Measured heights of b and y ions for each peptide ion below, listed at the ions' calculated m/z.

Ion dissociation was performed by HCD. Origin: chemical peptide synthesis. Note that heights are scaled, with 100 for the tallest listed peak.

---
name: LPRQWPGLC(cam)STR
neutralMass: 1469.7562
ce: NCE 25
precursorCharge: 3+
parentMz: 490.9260
Mz: [175.119, 211.144, 248.156, 262.118, 276.167, 318.660, 341.195, 363.199, 367.245, 389.722, 395.697, 418.232, 474.774, 488.737, 495.304, 523.229, 554.790, 598.306, 630.817, 636.313, 679.343, 681.383, 693.335, 790.388, 835.457, 948.541, 1104.526]
h: [4, 2, 1, 13, 4, 9, 28, 23, 2, 18, 100, 29, 19, 3, 14, 90, 4, 1, 14, 32, 86, 70, 66, 57, 30, 9, 1]
assignment: ["y1", "b2", "b4^2", "y4^2", "y2", "y5^2", "b5^2", "y3", "b3", "b6^2", "y7^2", "b7^2", "b8^2", "y8^2", "b4", "y4", "b9^2", "b10^2", "y10^2", "y5", "y11^2", "b5", "y6", "y7", "b7", "b8", "y9"]

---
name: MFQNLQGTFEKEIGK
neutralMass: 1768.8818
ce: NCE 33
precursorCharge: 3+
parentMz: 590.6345
Mz: [147.113, 159.113, 204.134, 279.116, 287.682, 317.218, 352.203, 407.175, 425.737, 446.261, 476.261, 504.772, 521.218, 568.801, 574.356, 625.343, 634.302, 682.364, 703.398, 727.343, 746.394, 819.928, 850.467, 920.429, 951.515, 1008.536, 1136.595, 1249.679, 1363.722]
h: [28, 1, 100, 47, 3, 49, 1, 17, 12, 30, 7, 27, 13, 27, 34, 26, 10, 46, 25, 2, 30, 31, 29, 1, 14, 68, 21, 11, 8]
assignment: ["y1", "y3^2", "y2", "b2", "y5^2", "y3", "y6^2", "b3", "y7^2", "y4", "y8^2", "y9^2", "b4", "y10^2", "y5", "y11^2", "b5", "y12^2", "y6", "b12^2", "y13^2", "y14^2", "y7", "b8", "y8", "y9", "y10", "y11", "y12"]

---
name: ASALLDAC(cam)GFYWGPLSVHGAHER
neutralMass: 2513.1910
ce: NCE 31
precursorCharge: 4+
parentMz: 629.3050
Mz: [159.076, 175.119, 230.114, 304.162, 343.198, 353.673, 446.723, 456.282, 503.265, 512.258, 551.791, 569.279, 571.309, 580.302, 673.342, 706.338, 754.873, 805.406, 828.408, 856.918, 892.438, 936.934, 1006.466, 1029.966, 1102.575, 1159.597]
h: [7, 12, 5, 3, 10, 3, 13, 3, 4, 4, 46, 27, 12, 100, 68, 33, 41, 11, 5, 17, 21, 4, 5, 4, 4, 17]
assignment: ["b2", "y1", "b3", "y2", "b4", "y6^2", "y8^2", "b5", "y9^2", "y4", "y10^2", "y5", "b6", "y11^2", "y12^2", "y6", "y13^2", "y7", "y14^2", "y15^2", "y8", "y16^2", "b10", "y18^2", "y10", "y11"]

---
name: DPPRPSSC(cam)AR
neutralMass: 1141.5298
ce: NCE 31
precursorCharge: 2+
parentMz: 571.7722
Mz: [175.119, 417.206, 465.732, 466.241, 514.259, 677.304]
h: [1, 1, 1, 1, 100, 1]
assignment: ["y1", "y7^2", "y8^2", "b4", "y9^2", "y6"]

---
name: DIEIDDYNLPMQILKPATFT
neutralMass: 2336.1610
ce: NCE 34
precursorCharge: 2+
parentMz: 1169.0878
Mz: [120.066, 229.118, 267.134, 358.161, 368.182, 439.219, 471.245, 536.271, 586.272, 623.847, 664.366, 701.299, 777.451, 864.362, 890.535, 978.405, 1018.593, 1091.489, 1149.634, 1246.686, 1359.771, 1473.813]
h: [1, 50, 6, 100, 5, 2, 29, 57, 8, 1, 47, 9, 15, 9, 7, 8, 2, 17, 1, 25, 2, 1]
assignment: ["y1", "b2", "y2", "b3", "y3", "y4", "b4", "y5", "b5", "y11^2", "y6", "b6", "y7", "b7", "y8", "b8", "y9", "b9", "y10", "y11", "y12", "y13"]

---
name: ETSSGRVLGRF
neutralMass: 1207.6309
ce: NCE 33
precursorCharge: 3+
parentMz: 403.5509
Mz: [166.086, 379.209, 402.746, 446.262, 489.778, 492.293, 540.301, 591.361]
h: [26, 21, 36, 62, 100, 18, 18, 12]
assignment: ["y1", "y3", "y7^2", "y8^2", "y9^2", "y4", "y10^2", "y5"]

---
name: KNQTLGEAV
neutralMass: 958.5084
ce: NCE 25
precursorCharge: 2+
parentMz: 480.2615
Mz: [118.086, 189.123, 293.171, 318.166, 321.682, 371.204, 375.187, 386.203, 421.722, 472.251, 488.271, 585.336, 589.319, 642.357, 771.400, 842.437]
h: [58, 72, 1, 2, 3, 10, 10, 21, 25, 10, 5, 34, 5, 11, 100, 91]
assignment: ["y1", "y2", "b5^2", "y3", "b6^2", "b3", "y4", "b7^2", "b8^2", "b4", "y5", "b5", "y6", "b6", "b7", "b8"]

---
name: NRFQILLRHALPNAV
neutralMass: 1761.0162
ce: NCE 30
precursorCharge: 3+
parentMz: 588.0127
Mz: [118.086, 189.123, 303.166, 400.219, 513.303, 521.319, 546.278, 589.849, 625.367, 659.362, 681.909, 787.457, 822.976]
h: [5, 6, 2, 12, 1, 3, 1, 4, 20, 1, 100, 23, 8]
assignment: ["y1", "y2", "y3", "y4", "y5", "b8^2", "b4", "b9^2", "b10^2", "b5", "b11^2", "b13^2", "b14^2"]

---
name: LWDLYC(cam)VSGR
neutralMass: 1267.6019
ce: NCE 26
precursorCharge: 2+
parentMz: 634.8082
Mz: [175.119, 232.140, 300.171, 319.172, 415.198, 418.241, 427.713, 528.282, 578.266, 578.271, 691.345, 741.335, 851.376, 854.419, 950.444, 969.446, 1037.476, 1155.525]
h: [1, 4, 31, 8, 36, 6, 1, 7, 37, 37, 3, 43, 1, 23, 1, 100, 1, 8]
assignment: ["y1", "y2", "b2", "y3", "b3", "y4", "y7^2", "b4", "y9^2", "y5", "b5", "y6", "b6", "y7", "b7", "y8", "b8", "y9"]

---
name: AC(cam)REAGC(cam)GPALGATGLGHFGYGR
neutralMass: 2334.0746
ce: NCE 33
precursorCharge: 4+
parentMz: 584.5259
Mz: [175.119, 232.140, 300.150, 368.680, 397.191, 431.668, 452.225, 453.733, 480.195, 482.243, 491.925, 515.713, 532.767, 568.286, 596.797, 599.294, 645.277, 653.339, 688.857, 736.353, 737.383, 793.374, 862.329, 906.458, 963.480, 1030.419, 1064.527, 1192.586]
h: [17, 6, 7, 9, 11, 5, 24, 6, 15, 23, 25, 11, 32, 26, 100, 33, 10, 44, 26, 14, 26, 49, 37, 11, 10, 17, 11, 9]
assignment: ["y1", "y2", "y5^2", "y6^2", "y7^2", "b8^2", "y4", "y8^2", "b9^2", "y9^2", "y15^3", "b10^2", "y10^2", "y11^2", "y12^2", "y5", "b6", "y13^2", "y14^2", "y6", "y15^2", "y7", "b8", "y8", "y9", "b10", "y10", "y12"]

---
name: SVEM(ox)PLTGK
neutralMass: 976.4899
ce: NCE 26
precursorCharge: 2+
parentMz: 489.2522
Mz: [147.113, 187.108, 204.134, 258.163, 305.182, 316.150, 331.681, 396.202, 418.266, 445.736, 463.186, 515.319, 662.354, 673.323, 774.370, 791.397, 890.465]
h: [3, 41, 8, 2, 15, 11, 1, 19, 2, 6, 7, 58, 22, 1, 5, 100, 1]
assignment: ["y1", "b2", "y2", "y5^2", "y3", "b3", "y6^2", "y7^2", "y4", "y8^2", "b4", "y5", "y6", "b6", "b7", "y7", "y8"]

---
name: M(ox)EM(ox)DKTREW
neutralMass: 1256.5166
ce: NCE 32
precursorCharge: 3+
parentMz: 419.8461
Mz: [205.097, 277.085, 334.140, 360.195, 417.709, 462.699, 490.241, 491.227, 555.748, 591.289, 719.383, 834.410]
h: [15, 3, 2, 18, 20, 5, 35, 32, 9, 100, 14, 17]
assignment: ["y1", "b2", "y2", "y5^2", "y6^2", "b7^2", "y3", "y7^2", "y8^2", "y4", "y5", "y6"]

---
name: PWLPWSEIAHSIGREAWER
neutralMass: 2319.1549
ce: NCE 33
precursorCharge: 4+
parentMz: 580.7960
Mz: [175.119, 284.139, 397.223, 414.211, 475.585, 508.767, 552.283, 609.636, 620.813, 641.987, 656.331, 679.682, 680.355, 712.873, 777.395, 820.911, 896.430, 913.950, 962.477]
h: [13, 95, 24, 9, 3, 3, 17, 5, 33, 100, 39, 21, 16, 24, 17, 98, 6, 50, 22]
assignment: ["y1", "b2", "b3", "y10^3", "y12^3", "y8^2", "y9^2", "y15^3", "y10^2", "y16^3", "y11^2", "y17^3", "b5", "y12^2", "y13^2", "y14^2", "b7", "y15^2", "y16^2"]